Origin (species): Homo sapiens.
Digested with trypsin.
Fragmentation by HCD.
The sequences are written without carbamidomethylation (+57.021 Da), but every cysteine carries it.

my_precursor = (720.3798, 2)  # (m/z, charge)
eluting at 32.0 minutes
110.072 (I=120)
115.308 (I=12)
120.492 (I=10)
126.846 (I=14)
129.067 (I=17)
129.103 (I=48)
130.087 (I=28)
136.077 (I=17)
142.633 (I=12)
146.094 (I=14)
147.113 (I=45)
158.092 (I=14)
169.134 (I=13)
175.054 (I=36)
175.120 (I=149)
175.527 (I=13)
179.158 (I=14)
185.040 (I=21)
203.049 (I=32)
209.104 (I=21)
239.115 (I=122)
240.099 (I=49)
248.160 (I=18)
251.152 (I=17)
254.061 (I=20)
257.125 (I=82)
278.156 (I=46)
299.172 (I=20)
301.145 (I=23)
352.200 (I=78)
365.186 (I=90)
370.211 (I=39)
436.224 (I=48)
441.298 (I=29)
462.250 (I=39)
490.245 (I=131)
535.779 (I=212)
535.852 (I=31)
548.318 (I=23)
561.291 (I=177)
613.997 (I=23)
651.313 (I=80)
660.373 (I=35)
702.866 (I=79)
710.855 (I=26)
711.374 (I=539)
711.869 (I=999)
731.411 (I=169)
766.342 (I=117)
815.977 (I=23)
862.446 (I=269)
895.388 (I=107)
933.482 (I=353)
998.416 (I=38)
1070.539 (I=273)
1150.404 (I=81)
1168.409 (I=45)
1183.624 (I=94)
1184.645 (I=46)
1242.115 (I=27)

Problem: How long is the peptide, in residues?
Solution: Residues: 13.

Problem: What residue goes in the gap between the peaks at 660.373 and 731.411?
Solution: The step is 71.038; alanine (A) has residue mass 71.037 and matches it.

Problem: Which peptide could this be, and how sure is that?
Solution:
1. QQIHAMAVSEAVR (confident, 99%)

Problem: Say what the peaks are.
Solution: 175.12 y1, 561.29 y5, 660.37 y6, 731.41 y7, 862.45 y8, 933.48 y9, 1070.54 y10, 535.78 y10++, 1183.62 y11, 257.13 b2, 370.21 b3, 158.09 y1-NH3, 239.12 b2-H2O, 240.10 b2-NH3, 352.20 b3-H2O, 490.25 b4-NH3, 711.37 precursor-H2O++, 711.87 precursor-NH3++, 209.10 internal HA, 251.15 internal IH, 110.07 imm(H)

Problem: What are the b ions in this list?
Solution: b2 and b3.

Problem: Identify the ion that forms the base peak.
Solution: m/z 711.869, ion precursor-NH3++, the whole peptide after loss of ammonia.